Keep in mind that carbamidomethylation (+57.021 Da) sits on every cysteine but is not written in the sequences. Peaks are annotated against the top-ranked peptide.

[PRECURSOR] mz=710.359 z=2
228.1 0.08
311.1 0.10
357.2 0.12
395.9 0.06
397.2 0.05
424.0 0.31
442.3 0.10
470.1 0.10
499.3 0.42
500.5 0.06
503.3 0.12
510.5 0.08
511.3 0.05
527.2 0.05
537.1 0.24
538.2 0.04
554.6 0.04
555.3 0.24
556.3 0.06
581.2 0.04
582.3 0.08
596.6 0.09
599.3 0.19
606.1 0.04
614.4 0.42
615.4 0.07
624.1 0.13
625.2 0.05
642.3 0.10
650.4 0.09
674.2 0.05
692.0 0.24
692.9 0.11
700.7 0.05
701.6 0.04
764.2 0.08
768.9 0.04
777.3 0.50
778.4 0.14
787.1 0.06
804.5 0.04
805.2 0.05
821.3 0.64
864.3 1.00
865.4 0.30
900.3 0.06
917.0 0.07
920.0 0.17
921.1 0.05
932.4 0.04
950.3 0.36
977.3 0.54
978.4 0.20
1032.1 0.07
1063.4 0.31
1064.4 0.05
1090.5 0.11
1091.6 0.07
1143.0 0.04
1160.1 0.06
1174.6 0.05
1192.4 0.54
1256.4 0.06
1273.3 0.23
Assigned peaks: y4 (503.3) | y5 (650.4) | y6 (764.2) | y7 (821.3) | y8 (950.3) | y9 (1063.4) | y10 (1192.4) | y10++ (596.6) | b2 (228.1) | b3 (357.2) | b4 (470.1) | b5 (599.3) | b11 (1273.3) | y8-H2O (932.4) | y10-H2O (1174.6) | b5-H2O (581.2) | b5-NH3 (582.3) | b8-NH3 (900.3) | b11-NH3 (1256.4) | a4 (442.3) | y9 M+1 (1064.4)
Top candidate: NIELEGNFDQIK
Confidence: near certain
Matched intensity: 34%; Bond coverage: 8 of 11; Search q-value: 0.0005; Protein match: Zinc finger CCCH domain-containing protein 31 (Os04g0665700, Q7XPK1); Position in protein: 222-233; Taxon: Oryza sativa; Measured neutral mass: 1418.703 Da; Order not shown by the fragments: N1-I2, D9-I11

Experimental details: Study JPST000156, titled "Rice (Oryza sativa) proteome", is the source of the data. Material from Oryza sativa was analysed. The digestion used trypsin. Acquisition instrument: LTQ Orbitrap. The fragment scans are low resolution (about ±0.5 m/z).